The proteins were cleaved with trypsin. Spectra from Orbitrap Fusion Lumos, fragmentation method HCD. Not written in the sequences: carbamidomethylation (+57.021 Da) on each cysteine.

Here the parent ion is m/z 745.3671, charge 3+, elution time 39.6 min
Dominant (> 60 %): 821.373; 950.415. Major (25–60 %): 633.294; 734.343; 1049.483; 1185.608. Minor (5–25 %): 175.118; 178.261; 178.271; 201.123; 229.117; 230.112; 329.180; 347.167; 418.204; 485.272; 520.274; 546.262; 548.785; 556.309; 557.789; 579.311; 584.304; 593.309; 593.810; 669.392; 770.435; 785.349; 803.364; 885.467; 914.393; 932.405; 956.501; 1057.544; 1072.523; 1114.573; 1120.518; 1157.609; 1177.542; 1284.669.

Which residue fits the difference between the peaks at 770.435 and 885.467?
Here the gap is 115.032, a match for asparagine (N) with deamidation with its residue mass of 115.027.

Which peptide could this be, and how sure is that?
KAEGVALTN[+0.9840]ATGAVESTSQAGDR (confidence 0.99)

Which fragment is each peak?
175.12  y(1)
201.12  int(VE-CO)
229.12  int(VE)
230.11  int(ATG)
329.18  b(3)
347.17  y(3)
418.20  y(4)
485.27  b(5)
520.27  b(11)-H2O++
546.26  y(5)
548.79  b(12)-H2O++
556.31  b(6)
557.79  b(12)++
584.30  b(13)-H2O++
593.31  b(13)++
593.81  b(13)++ iso1
633.29  y(6)
669.39  b(7)
734.34  y(7)
770.44  b(8)
803.36  y(8)-H2O
821.37  y(8)
885.47  b(9)
932.41  y(9)-H2O
950.42  y(9)
956.50  b(10)
1049.48  y(10)
1057.54  b(11)
1114.57  b(12)
1120.52  y(11)
1157.61  a(13)
1177.54  y(12)
1185.61  b(13)
1284.67  b(14)

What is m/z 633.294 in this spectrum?
The peak at m/z 633.294 is the ion y(6), which here means the last 6 residues (SQAGDR), charge 1+.

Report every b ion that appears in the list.
b3, b5, b6, b7, b8, b9, b10, b11, b12, b13 and b14.

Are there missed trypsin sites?
n = 1; after K1.